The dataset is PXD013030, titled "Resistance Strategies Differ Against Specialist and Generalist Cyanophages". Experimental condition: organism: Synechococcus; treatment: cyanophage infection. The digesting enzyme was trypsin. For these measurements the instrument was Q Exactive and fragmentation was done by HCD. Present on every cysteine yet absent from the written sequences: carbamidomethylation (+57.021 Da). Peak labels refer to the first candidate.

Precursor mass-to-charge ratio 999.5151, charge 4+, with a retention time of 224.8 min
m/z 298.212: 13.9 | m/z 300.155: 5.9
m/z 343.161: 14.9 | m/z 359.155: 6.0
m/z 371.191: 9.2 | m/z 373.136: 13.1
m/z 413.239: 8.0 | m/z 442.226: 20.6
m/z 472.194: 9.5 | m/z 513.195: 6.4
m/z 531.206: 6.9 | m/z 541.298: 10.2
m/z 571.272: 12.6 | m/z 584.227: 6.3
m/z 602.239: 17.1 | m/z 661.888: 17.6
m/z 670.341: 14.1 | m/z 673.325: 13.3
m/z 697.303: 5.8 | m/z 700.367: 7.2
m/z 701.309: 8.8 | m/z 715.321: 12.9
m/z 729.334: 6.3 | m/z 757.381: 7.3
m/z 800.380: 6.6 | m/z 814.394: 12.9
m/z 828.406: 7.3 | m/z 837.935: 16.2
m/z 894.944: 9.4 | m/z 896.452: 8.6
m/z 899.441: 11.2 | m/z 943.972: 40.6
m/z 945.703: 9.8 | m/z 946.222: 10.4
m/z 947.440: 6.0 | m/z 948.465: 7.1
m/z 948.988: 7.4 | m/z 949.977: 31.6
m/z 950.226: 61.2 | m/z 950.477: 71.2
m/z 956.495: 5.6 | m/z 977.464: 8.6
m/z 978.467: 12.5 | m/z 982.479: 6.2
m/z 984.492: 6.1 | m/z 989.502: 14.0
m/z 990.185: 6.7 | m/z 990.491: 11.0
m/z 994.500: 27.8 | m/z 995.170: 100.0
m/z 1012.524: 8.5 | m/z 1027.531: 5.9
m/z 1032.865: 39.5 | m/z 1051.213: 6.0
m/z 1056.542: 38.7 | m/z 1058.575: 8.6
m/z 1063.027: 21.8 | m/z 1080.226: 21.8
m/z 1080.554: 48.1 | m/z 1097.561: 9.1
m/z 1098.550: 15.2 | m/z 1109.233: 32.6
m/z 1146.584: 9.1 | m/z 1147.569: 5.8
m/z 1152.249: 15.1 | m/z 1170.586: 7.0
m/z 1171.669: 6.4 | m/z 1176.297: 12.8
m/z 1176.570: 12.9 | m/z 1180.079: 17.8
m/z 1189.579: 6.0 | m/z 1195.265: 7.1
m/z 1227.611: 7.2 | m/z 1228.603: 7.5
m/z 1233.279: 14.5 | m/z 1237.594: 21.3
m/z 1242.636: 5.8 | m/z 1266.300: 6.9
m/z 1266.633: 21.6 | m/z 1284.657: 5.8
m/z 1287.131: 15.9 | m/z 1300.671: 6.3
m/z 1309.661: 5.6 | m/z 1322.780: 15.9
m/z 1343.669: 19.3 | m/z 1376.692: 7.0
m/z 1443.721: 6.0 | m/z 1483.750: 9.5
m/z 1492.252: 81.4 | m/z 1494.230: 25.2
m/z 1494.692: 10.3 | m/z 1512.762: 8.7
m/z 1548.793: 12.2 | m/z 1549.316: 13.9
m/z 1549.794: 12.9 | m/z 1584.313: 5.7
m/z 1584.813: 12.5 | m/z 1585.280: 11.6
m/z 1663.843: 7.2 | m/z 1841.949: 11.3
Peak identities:
- y16++, 837.935
- y18++, 943.972
- y19++, 994.500
- y20++, 1063.027
- y21++, 1098.550
- y22++, 1180.079
- y23++, 1237.594
- y24++, 1287.131
- y25++, 1343.669
- y27++, 1443.721
- y28++, 1492.252
- y28+++, 995.170
- y29++, 1548.793
- y29+++, 1032.865
- y30++, 1584.313
- y30+++, 1056.542
- y31+++, 1080.226
- y32+++, 1109.233
- y33+++, 1152.249
- y36+++, 1233.279
- y37+++, 1266.300
- y37++++, 949.977
- b3, 298.212
- b4, 413.239
- b6, 541.298
- b7, 670.341
- b8, 757.381
- b9, 828.406
- b10, 899.441
- b11, 1012.524
- y28-NH3++, 1483.750
- GLE internal, 300.155
- VN(deam)GA internal, 343.161
- AESA internal, 359.155
- VVN(deam)G internal, 371.191
- N(deam)GAE internal, 373.136
- y37++++ iso1, 950.226
- y37++++ iso2, 950.477
- y31+++ iso1, 1080.554
- y37+++ iso1, 1266.633
- y30++ iso1, 1584.813
Plausible peptides:
- VVVN(deam)GAESAALPTVLVDYAHTPDGLENALAASRPFTDGR - fairly high, 95%
Molecular formula: C175H276N48O59 | Monoisotopic mass: 3994.0072 Da | Precursor error: +6.0 ppm | Backbone bonds with an ion: 19 of 38